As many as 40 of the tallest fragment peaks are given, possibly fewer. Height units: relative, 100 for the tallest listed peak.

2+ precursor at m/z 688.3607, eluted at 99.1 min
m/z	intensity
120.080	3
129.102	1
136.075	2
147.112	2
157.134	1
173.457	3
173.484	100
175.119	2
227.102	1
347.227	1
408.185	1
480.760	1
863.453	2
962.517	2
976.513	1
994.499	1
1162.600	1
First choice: VNEAVEC[+58.0055]LLSLK
Certainty: 0.90
Modifications: carboxymethylation on C7
Formula: C59H102N14O21S
Calculated mass: 1374.7065 Da
Matched intensity: 8%
Backbone bonds with an ion: 5 of 11
Observed mass: 1374.707 Da
Fragment matches: {"y8": 962.517, "y1": 147.112, "y7": 863.453, "y1-H2O": 129.102, "y10": 1162.600, "y3": 347.227}

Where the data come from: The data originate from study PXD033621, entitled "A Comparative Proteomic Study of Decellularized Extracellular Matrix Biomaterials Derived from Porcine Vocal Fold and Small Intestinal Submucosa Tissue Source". Source organism: Sus scrofa. The sample: material: vocal fold; treatment: decellularized. Proteolysis: trypsin. The data come from Orbitrap Fusion.